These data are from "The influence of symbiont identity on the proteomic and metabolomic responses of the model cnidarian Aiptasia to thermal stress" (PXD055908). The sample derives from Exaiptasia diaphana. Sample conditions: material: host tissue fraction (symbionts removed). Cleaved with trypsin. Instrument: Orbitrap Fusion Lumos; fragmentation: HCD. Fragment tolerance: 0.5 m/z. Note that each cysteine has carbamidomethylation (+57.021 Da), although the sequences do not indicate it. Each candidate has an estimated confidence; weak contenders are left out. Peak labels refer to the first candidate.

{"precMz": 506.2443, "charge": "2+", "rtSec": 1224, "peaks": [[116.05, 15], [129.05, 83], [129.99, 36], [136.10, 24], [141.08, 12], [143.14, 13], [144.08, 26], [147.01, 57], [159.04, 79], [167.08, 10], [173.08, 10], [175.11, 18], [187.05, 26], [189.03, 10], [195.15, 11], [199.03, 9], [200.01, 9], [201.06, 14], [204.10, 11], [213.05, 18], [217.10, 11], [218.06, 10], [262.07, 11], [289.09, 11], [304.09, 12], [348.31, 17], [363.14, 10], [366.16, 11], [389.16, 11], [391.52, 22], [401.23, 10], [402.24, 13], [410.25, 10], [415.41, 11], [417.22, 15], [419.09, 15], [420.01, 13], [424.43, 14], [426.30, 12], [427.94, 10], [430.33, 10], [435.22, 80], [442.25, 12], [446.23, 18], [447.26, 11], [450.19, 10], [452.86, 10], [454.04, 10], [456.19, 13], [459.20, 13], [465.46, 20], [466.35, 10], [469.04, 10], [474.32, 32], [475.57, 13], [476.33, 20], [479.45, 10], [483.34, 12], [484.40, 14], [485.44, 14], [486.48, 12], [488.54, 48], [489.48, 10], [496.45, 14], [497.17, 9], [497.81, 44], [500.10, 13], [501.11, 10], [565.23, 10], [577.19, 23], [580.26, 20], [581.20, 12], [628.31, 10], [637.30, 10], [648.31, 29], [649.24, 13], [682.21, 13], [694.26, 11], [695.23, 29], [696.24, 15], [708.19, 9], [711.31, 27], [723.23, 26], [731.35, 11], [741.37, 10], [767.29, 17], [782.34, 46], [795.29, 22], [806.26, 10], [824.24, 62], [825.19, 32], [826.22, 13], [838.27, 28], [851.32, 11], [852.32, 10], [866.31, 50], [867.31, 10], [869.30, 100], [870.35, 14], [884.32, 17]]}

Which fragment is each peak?
175.11 y1 | 262.07 y2 | 363.14 y3 | 476.33 y4 | 577.19 y5 | 648.31 y6 | 795.29 y7 | 217.10 b2 | 435.22 b4 | 199.03 b2-H2O | 189.03 a2 | 497.17 parent-H2O++

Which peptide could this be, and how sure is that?
TDM[Oxidation]ATLTSR
Match confidence: 0.99

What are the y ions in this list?
y1, y2, y3, y4, y5, y6 and y7.

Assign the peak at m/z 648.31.
The signal at m/z 648.31 corresponds to y6, namely the last 6 residues (ATLTSR), charge 1+.

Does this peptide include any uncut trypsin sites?
It has none.